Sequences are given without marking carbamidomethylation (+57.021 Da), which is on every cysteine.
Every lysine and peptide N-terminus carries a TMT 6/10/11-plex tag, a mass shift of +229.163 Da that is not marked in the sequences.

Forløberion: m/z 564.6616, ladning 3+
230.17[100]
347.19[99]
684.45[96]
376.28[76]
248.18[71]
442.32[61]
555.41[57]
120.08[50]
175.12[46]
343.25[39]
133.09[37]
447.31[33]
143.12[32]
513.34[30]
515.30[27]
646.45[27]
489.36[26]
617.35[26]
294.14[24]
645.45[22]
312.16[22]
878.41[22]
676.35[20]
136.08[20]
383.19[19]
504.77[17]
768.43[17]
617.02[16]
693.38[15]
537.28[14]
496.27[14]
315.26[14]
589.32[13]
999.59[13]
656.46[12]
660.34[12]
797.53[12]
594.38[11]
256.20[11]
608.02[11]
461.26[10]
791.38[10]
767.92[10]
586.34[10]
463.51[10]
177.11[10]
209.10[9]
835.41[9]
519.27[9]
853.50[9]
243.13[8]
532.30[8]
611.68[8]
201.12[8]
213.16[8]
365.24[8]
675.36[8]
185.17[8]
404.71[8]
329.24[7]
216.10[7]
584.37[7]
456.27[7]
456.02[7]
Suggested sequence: LVLELSDSGAFRR (99%)
Molecular formula: C72[13C]4H127N20[15N]O22
Precursor mass error: +3.6 ppm
Share of listed intensity explained: 52%
Bond coverage: 8 of 12
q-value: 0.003
Protein: Adipocyte plasma membrane-associated protein (APMAP, Q9HDC9)
Residues: 363-375
Protein's organism: Homo sapiens
Neutral mass: 1690.963 Da
Peak identities:
| m/z | ion |
|---|---|
| 120.08 | Imm-F |
| 175.12 | y1 |
| 185.17 | internal VL-CO |
| 201.12 | internal LS |
| 213.16 | internal VL |
| 216.10 | internal SGA |
| 230.17 | whole tag |
| 243.13 | internal LE |
| 315.26 | a1 |
| 343.25 | b1 |
| 347.19 | y6++ |
| 404.71 | y7++ |
| 442.32 | b2 |
| 461.26 | y3-NH3 |
| 504.77 | y9++ |
| 532.30 | y4-NH3 |
| 555.41 | b3 |
| 589.32 | y5-NH3 |
| 656.46 | a4 |
| 675.36 | y12++ |
| 676.35 | y6-NH3 |
| 684.45 | b4 |
| 693.38 | y6 |
| 791.38 | y7-NH3 |
| 797.53 | b5 |
| 878.41 | y8-NH3 |
| 999.59 | b7 |

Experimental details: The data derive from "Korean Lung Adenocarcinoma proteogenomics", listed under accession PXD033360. The sample was obtained from Homo sapiens. Recorded for this sample: material: lung tissue; clinical group: never-smoker lung adenocarcinoma without EGFR or ALK alteration; extract: tryptic peptides, high-pH reversed-phase fraction, global proteome; fraction: 17. Enzyme: trypsin. Mass spectrometer: Q Exactive. Fragmentation method: HCD.